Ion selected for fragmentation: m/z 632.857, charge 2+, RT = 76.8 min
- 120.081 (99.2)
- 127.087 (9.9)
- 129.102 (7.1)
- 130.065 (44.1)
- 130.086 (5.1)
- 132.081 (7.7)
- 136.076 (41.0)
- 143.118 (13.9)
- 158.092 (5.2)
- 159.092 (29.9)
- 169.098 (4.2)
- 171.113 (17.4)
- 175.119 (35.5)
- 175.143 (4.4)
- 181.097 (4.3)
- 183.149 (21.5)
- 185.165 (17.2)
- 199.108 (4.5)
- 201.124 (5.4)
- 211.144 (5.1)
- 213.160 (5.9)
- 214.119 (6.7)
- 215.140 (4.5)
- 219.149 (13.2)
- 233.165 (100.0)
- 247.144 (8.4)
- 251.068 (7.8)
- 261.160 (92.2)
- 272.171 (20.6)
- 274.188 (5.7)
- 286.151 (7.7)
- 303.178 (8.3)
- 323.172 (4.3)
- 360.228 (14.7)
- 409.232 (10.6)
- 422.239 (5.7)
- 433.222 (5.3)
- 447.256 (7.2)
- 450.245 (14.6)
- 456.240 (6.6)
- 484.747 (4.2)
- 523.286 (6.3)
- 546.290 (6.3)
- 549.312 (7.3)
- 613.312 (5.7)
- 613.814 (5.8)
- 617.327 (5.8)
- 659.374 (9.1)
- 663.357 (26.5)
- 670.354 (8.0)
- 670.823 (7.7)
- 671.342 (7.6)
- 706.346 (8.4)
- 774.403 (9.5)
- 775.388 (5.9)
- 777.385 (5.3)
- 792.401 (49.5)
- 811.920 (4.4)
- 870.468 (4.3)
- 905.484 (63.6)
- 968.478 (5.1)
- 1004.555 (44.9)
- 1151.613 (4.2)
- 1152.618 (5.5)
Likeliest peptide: LFVIENVFQR, probability 99%
Modified residues: none
Chemical formula: C60H93N15O15
Calculated monoisotopic mass: 1263.6976 Da
Bond coverage: 9 of 9
From protein: Uncharacterized protein (PTSG_11553, F2TVP2)
Residues: 125-134
Measured neutral mass: 1263.699 Da
Fragment ions:
- 120.081 (99.2) "Imm-F"
- 127.087 (9.9) "?"
- 129.102 (7.1) "?"
- 130.065 (44.1) "?"
- 130.086 (5.1) "?"
- 132.081 (7.7) "?"
- 136.076 (41.0) "?"
- 143.118 (13.9) "?"
- 158.092 (5.2) "y1-17"
- 159.092 (29.9) "?"
- 169.098 (4.2) "?"
- 171.113 (17.4) "?"
- 175.119 (35.5) "y1"
- 175.143 (4.4) "?"
- 181.097 (4.3) "?"
- 183.149 (21.5) "?"
- 185.165 (17.2) "internal VI-28"
- 199.108 (4.5) "?"
- 201.124 (5.4) "?"
- 211.144 (5.1) "?"
- 213.160 (5.9) "internal VI"
- 214.119 (6.7) "internal NV"
- 215.140 (4.5) "?"
- 219.149 (13.2) "internal FV-28"
- 233.165 (100.0) "a2"
- 247.144 (8.4) "internal FV"
- 251.068 (7.8) "?"
- 261.160 (92.2) "b2"
- 272.171 (20.6) "?"
- 274.188 (5.7) "?"
- 286.151 (7.7) "y2-17"
- 303.178 (8.3) "y2"
- 323.172 (4.3) "?"
- 360.228 (14.7) "b3"
- 409.232 (10.6) "?"
- 422.239 (5.7) "?"
- 433.222 (5.3) "y3-17"
- 447.256 (7.2) "?"
- 450.245 (14.6) "y3"
- 456.240 (6.6) "?"
- 484.747 (4.2) "?"
- 523.286 (6.3) "?"
- 546.290 (6.3) "?"
- 549.312 (7.3) "y4"
- 613.312 (5.7) "?"
- 613.814 (5.8) "?"
- 617.327 (5.8) "?"
- 659.374 (9.1) "?"
- 663.357 (26.5) "y5"
- 670.354 (8.0) "?"
- 670.823 (7.7) "?"
- 671.342 (7.6) "?"
- 706.346 (8.4) "?"
- 774.403 (9.5) "?"
- 775.388 (5.9) "?"
- 777.385 (5.3) "?"
- 792.401 (49.5) "y6"
- 811.920 (4.4) "?"
- 870.468 (4.3) "?"
- 905.484 (63.6) "y7"
- 968.478 (5.1) "?"
- 1004.555 (44.9) "y8"
- 1151.613 (4.2) "y9"
- 1152.618 (5.5) "y9 13C"

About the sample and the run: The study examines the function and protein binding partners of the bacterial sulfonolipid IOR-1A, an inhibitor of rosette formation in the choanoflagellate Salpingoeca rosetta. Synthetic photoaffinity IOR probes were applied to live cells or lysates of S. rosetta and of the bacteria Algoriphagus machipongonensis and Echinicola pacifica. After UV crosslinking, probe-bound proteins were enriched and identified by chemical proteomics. The digesting enzyme was trypsin.